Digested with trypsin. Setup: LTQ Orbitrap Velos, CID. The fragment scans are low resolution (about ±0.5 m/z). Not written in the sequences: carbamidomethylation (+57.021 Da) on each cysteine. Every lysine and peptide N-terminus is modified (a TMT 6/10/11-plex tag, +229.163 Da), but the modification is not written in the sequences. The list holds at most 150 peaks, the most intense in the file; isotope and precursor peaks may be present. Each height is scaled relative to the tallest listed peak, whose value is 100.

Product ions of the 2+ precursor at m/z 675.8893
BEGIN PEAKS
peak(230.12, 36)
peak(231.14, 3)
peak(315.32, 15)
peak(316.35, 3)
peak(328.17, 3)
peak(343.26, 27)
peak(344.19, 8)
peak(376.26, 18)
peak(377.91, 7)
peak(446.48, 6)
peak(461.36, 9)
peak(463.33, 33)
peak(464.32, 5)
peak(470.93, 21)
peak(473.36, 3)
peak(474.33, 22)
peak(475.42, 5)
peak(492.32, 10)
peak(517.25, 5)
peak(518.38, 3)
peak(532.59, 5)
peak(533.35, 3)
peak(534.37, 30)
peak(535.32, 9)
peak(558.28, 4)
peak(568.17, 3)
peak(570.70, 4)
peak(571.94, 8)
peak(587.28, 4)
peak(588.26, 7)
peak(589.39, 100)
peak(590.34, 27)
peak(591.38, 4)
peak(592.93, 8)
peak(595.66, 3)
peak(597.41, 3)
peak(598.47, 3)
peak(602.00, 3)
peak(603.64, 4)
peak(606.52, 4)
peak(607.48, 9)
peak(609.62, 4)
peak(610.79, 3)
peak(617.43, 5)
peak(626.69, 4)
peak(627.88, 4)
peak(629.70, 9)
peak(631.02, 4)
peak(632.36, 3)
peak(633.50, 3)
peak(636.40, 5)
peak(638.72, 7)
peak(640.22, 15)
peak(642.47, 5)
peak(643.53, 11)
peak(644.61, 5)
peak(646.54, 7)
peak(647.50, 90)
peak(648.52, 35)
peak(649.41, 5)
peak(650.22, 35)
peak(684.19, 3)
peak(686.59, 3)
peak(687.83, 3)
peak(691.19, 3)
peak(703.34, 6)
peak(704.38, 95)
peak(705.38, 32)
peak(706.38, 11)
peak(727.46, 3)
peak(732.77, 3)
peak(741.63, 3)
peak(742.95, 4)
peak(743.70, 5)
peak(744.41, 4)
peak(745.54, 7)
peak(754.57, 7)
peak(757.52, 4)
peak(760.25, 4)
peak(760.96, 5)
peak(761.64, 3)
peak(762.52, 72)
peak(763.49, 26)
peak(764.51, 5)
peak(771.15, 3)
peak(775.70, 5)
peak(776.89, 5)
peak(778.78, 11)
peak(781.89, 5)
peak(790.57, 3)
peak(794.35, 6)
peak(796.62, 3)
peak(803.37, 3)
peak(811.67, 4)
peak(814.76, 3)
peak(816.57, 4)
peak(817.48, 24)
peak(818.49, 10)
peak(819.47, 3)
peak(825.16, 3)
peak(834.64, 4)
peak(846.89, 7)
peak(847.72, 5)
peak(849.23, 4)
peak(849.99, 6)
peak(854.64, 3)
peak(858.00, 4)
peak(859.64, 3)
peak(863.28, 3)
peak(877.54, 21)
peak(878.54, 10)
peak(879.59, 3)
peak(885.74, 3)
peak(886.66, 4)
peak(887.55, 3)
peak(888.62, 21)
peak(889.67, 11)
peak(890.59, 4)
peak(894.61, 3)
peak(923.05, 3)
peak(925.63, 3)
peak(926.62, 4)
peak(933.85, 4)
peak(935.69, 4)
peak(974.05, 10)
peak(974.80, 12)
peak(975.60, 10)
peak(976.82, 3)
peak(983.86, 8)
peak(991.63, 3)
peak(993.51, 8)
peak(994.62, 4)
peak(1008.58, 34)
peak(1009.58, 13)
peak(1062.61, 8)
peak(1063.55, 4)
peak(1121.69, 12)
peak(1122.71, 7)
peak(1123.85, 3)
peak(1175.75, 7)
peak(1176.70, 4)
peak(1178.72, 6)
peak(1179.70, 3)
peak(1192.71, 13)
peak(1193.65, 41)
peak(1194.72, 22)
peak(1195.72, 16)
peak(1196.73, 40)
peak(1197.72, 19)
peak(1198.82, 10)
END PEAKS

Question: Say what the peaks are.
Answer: y1 at 376.26, y2 at 463.33, y3 at 534.37, y4 at 647.50, y5 at 762.52, y6 at 877.54, y7 at 1008.58, b1 at 343.26, b2 at 474.33, b3 at 589.39, b4 at 704.38, b5 at 817.48, b6 at 888.62, a1 at 315.32, y2 13C at 464.32, b2 13C at 475.42, y3 13C at 535.32, b3 13C at 590.34, y4 13C at 648.52, b4 13C at 705.38, y5 13C at 763.49, b5 13C at 818.49, y6 13C at 878.54, b6 13C at 889.67, y7 13C at 1009.58

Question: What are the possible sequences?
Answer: LMDDLASK [99%]

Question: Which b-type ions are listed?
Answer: b1, b2, b3, b4, b5 and b6.

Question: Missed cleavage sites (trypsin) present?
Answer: No.

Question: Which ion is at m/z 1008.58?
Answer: The peak at m/z 1008.58 is assigned to y7, which represents the last 7 residues (MDDLASK), charge 1+.